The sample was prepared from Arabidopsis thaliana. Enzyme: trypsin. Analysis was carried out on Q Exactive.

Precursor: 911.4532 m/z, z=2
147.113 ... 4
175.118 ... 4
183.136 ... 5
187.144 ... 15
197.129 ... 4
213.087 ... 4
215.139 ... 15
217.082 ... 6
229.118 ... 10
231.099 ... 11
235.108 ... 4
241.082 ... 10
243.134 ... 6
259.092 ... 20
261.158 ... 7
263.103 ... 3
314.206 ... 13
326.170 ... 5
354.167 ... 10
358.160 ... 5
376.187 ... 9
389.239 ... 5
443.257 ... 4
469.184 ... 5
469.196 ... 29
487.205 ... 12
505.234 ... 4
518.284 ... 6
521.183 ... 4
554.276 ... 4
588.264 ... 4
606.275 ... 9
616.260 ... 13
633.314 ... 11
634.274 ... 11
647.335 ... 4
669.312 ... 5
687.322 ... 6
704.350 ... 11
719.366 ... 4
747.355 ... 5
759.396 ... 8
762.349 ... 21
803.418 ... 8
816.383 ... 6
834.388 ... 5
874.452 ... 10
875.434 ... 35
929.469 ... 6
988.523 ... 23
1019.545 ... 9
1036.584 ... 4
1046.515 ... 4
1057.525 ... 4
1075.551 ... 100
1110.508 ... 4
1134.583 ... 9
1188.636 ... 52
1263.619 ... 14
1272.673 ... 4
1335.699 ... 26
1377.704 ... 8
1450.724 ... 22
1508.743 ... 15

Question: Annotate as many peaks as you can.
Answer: 147.113 y1 +K, 389.239 y3 +LE, 518.284 y4 +E, 633.314 y5 +D, 762.349 y6 +E, 875.434 y7 +L, 988.523 y8 +L, 1075.551 y9 +S, 1188.636 y10 +I, 1335.699 y11 +F, 1450.724 y12 +D, 259.092 b2 +EE, 487.205 b4 +LD, 634.274 b5 +F, 747.355 b6 +I, 834.388 b7 +S, 1057.525 y9-H2O, 241.082 b2-H2O, 354.167 b3-H2O, 469.196 b4-H2O, 616.260 b5-H2O, 816.383 b7-H2O, 929.469 b8-H2O, 231.099 a2, 606.275 a5, 719.366 a6, 215.139 internal-EL-CO, 229.118 internal-LD, 235.108 internal-DF-CO, 243.134 internal-EL, 261.158 internal-FI, 263.103 internal-DF, 314.206 internal-ISL, 358.160 internal-ELD, 376.187 internal-LDF

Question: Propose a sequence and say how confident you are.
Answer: EELDFISLLEDELEK, 0.99

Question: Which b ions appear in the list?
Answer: b2, b4, b5, b6 and b7.

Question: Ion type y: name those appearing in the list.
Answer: y1, y3, y4, y5, y6, y7, y8, y9, y10, y11 and y12.

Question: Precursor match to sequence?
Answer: The mass error is -0.7 ppm, as the calculated m/z is 911.4538.